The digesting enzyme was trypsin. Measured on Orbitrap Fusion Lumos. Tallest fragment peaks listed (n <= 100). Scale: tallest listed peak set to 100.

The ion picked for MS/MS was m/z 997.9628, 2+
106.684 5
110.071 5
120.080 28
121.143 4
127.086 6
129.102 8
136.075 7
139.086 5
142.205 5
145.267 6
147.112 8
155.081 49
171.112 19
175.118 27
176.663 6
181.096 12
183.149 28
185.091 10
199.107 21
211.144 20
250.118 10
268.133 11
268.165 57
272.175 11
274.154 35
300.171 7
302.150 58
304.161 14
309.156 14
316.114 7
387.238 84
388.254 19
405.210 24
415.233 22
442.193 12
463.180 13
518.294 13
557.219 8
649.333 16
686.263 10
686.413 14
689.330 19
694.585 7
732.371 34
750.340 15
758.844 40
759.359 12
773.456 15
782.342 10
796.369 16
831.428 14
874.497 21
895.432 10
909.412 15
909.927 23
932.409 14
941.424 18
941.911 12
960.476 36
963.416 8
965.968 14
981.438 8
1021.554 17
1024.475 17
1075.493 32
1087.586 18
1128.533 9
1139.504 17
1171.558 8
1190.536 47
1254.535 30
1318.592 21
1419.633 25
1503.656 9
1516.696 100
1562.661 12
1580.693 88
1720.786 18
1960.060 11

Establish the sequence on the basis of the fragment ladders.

For the precursor at m/z 997.9628 in charge state 2+, the neutral mass is 1993.911 Da.

y series, read from the C-terminus, beginning at water plus a proton (19.018):
y1 175.118: +156.100 = R
y2 304.161: +129.043 = E
y3 405.210: +101.049 = T
y4 518.294: +113.084 = L/I
y5 649.333: +131.039 = M
y6 796.369: +147.036 = M(+15.99)
y7 895.432: +99.063 = V
y8 1024.475: +129.043 = E
y9 1139.504: +115.029 = D
y10 1254.535: +115.031 = D
y(n) 1580.693: +326.158 = residues not identified by this step
From the last y ion to the whole peptide (MH+): 414.23 = residues not identified by this step

Here is the b series, read from the N-terminus and starting from a proton (1.007):
b2 211.144: +210.137 = possibly L/I + P
b3 268.165: +57.021 = G
b4 415.233: +147.068 = F

That gives [210.137 Da]GF[326.158 Da]DDEVM[Oxidation]MLTER; these steps do not settle the rest. I and L are not distinguished.

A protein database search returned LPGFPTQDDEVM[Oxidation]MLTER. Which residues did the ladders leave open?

The gap of 210.137 is LP, calculated 210.137.
The gap of 326.158 is PTQ, calculated 326.159.
Total: 1993.913 Da calculated, 1993.911 Da from the precursor.

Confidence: very likely
Interpreted peaks:
m/z 1516.696: y13-CH4SO
m/z 1580.693: y13
m/z 387.238: a4
m/z 302.150: internal PGF
m/z 268.165: b3
m/z 1190.536: y10-CH4SO
m/z 960.476: y8-CH4SO
m/z 732.371: y6-CH4SO
m/z 1254.535: y10
m/z 183.149: a2
m/z 120.080: immonium F
m/z 175.118: y1
m/z 1419.633: y12-CH4SO
m/z 405.210: y3
m/z 415.233: b4
m/z 1318.592: y11-CH4SO
m/z 211.144: b2
m/z 941.424: y16++
m/z 1720.786: y15-CH4SO
m/z 1024.475: y8
m/z 1139.504: y9
m/z 649.333: y5
m/z 796.369: y6
m/z 932.409: y16-H2O++
m/z 304.161: y2
m/z 965.968: precursor-CH4SO++
m/z 518.294: y4
m/z 442.193: internal PTQD
m/z 895.432: y7
m/z 782.342: y13-NH3++
m/z 686.263: internal PTQDDE
m/z 557.219: internal PTQDD